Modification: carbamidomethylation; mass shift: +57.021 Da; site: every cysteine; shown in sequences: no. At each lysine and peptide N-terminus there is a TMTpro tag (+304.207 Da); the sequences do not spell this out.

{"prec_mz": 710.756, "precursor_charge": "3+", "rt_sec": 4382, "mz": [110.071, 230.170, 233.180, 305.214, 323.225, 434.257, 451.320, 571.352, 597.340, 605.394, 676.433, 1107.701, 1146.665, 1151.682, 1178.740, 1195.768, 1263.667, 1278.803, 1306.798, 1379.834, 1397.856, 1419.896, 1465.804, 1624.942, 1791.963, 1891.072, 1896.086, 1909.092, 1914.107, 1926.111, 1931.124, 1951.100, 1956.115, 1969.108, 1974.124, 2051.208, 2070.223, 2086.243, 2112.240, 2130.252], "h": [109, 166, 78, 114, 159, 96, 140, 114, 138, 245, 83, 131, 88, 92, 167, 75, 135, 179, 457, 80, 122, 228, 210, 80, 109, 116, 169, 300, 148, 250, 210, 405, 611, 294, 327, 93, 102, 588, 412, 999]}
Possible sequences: {"ELSDIAH(+15.99)RIVAPGK": 0.35}
Neutral mass: 2129.246 Da
Explained peaks:
m/z 2130.252: prec
m/z 605.394: y3
m/z 451.320: y1
m/z 305.214: whole tag
m/z 110.071: imm(H)
m/z 434.257: b1
m/z 676.433: y4

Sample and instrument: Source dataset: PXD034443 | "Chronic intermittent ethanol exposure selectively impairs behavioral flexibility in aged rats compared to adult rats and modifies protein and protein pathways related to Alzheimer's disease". Sampled organism(s): Rattus norvegicus. Digestion protease: trypsin. Analysis was carried out on Q Exactive HF.